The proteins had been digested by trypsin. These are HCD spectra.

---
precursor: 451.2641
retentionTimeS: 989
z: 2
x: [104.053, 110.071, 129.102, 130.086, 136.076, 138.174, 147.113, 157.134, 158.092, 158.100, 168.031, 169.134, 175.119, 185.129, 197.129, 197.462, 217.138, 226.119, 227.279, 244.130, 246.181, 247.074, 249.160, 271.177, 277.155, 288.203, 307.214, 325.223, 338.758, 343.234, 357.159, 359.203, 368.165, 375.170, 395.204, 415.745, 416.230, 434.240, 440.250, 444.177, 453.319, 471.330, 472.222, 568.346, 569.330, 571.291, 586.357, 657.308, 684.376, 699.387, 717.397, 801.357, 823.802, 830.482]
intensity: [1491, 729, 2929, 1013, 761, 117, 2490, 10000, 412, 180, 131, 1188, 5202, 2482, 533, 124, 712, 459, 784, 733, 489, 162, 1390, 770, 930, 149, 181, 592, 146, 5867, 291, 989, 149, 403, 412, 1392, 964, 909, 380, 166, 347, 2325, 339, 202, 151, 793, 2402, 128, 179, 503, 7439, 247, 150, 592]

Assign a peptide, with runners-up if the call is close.
- ALMDKPVK: very high, 99%

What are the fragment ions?
y1 = 147.113 | y2 = 246.181 | y3 = 343.234 | y4 = 471.330 | y5 = 586.357 | y6 = 717.397 | y6^2+ = 359.203 | y7 = 830.482 | y7^2+ = 415.745 | b2 = 185.129 | y1-18 = 129.102 | y1-17 = 130.086 | y3-18 = 325.223 | y4-18 = 453.319 | y5-18 = 568.346 | y5-17 = 569.330 | y6-18 = 699.387 | a2 = 157.134 | internal-PV-28 = 169.134 | internal-PV = 197.129 | internal-DK = 244.130 | internal-MD = 247.074 | internal-MDK = 375.170 | internal-DKPV = 440.250 | internal-MDKP = 472.222 | imm M = 104.053